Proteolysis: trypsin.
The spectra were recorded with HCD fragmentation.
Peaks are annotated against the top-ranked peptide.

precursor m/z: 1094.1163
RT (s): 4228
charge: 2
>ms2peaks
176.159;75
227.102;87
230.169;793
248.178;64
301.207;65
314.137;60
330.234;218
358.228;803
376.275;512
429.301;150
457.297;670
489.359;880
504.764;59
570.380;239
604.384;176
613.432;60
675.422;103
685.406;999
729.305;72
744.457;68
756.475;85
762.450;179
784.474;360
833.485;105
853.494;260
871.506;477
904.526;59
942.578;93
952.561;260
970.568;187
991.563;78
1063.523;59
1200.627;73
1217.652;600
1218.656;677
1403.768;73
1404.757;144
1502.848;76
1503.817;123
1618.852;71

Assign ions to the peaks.
y1 at 376.275, y2 at 489.359, y3 at 604.384, y4 at 675.422, y5 at 762.450, y6 at 833.485, y7 at 904.526, y8 at 991.563, y10 at 1217.652, b1 at 358.228, b2 at 457.297, b3 at 570.380, b4 at 685.406, b5 at 784.474, b6 at 871.506, b7 at 970.568, y10-17 at 1200.627, b6-18 at 853.494, b7-18 at 952.561, a1 at 330.234, a2 at 429.301, a5 at 756.475, a7 at 942.578, int PE at 227.102, whole tag at 230.169, y10 iso1 at 1218.656

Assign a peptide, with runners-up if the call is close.
[+229.1629]-QVIDVSVPESAASADLK[+229.1629] [firm, 99%]

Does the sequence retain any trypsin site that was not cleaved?
None were missed.

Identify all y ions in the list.
y1, y2, y3, y4, y5, y6, y7, y8 and y10.